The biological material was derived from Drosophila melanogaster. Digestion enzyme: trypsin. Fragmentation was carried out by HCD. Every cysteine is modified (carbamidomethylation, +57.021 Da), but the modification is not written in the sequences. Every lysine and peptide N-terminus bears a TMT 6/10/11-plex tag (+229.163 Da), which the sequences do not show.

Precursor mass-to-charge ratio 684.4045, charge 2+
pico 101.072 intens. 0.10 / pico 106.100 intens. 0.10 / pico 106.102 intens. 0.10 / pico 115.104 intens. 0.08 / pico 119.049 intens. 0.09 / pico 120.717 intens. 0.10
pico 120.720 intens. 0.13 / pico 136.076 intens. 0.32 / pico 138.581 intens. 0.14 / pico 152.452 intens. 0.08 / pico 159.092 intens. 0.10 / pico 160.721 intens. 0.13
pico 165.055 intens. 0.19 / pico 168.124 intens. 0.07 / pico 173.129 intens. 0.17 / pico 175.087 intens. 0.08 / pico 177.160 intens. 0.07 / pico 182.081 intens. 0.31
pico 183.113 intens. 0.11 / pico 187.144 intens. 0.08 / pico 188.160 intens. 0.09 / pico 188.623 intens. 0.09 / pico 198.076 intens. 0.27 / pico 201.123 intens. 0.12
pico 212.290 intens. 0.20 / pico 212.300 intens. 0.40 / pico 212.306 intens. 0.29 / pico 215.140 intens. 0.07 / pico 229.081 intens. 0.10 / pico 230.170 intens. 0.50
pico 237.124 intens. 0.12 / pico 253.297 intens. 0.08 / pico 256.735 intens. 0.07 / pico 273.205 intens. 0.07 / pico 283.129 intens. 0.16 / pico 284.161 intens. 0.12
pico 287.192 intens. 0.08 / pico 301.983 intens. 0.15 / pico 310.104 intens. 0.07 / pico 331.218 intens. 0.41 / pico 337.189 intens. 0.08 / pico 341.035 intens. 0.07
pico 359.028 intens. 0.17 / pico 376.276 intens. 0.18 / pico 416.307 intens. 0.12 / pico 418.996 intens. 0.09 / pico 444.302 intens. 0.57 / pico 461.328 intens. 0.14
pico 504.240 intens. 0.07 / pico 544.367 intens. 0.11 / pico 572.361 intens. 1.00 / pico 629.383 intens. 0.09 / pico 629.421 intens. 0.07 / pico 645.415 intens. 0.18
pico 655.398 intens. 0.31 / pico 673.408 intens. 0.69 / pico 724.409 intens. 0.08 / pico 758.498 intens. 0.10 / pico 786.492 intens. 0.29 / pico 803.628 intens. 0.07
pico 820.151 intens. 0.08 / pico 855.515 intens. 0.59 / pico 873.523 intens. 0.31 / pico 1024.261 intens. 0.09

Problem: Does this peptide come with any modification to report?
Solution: Negative.

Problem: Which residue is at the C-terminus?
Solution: Y, tyrosine.

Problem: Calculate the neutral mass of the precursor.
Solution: 1366.794 Da [(m/z − 1.00728) × 2].

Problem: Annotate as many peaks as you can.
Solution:
y1 +Y 182.081
y2 +T 283.129
b1 +T 331.218
b2 +I 444.302
b3 +Q 572.361
b4 +T 673.408
b5 +I 786.492
b6 +S 873.523
b4-H2O 655.398
b6-H2O 855.515
a2 416.307
a3 544.367
a4 645.415
a5 758.498
IS-CO internal 173.129
IS-H2O internal 183.113
TI-CO internal 187.144
IS internal 201.123
TI internal 215.140
immonium Q 101.072
immonium Y 136.076
cleaved tag 230.170

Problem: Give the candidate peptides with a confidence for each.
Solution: TIQTISLVTY
Estimated probability: 99%
Other candidates: none found

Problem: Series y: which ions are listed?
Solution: y1 and y2.

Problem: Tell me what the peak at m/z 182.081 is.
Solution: The ion at m/z 182.081 is y1, corresponding to the last residue (Y), charge 1+.

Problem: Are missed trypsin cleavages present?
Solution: No, none.

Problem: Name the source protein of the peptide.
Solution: ATP-dependent helicase brm (brm, P25439), residues 805 to 814.